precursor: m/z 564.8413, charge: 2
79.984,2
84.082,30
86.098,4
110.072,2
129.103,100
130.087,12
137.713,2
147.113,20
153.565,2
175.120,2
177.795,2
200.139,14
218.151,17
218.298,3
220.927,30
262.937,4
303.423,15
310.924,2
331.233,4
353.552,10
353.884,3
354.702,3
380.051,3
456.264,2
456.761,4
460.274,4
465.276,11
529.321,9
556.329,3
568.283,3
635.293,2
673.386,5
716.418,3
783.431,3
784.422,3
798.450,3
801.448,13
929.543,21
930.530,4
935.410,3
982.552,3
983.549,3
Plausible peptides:
- AKKQNVELAK (prob. 99%)
Explained intensity: 72% | Bond coverage: 8 of 9 | Taxon: Drosophila virilis | Neutral mass: 1127.668 Da | Order not shown by the fragments: N5-V6
Fragment ions: 129.103 y1-18, 84.082 immonium K-17, 929.543 y8, 147.113 y1, 218.151 y2, 200.139 b2, 801.448 y7, 130.087 y1-17, 465.276 y8(2+), 529.321 y9(2+), 673.386 y6, 86.098 immonium L/I, 460.274 y4, 331.233 y3, 456.761 y8-17(2+), 556.329 precursor-17(2+), 798.450 b7, 784.422 y7-17, 783.431 y7-18, 456.264 b8(2+)

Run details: Species: Drosophila virilis. Experimental condition: treatment: FLAG pull-down of MSL2vir-FLAG; extract: anti-FLAG affinity purification, on-bead tryptic digest. The enzyme used for digestion was trypsin. For these measurements the instrument was Q Exactive HF and fragmentation was done by HCD.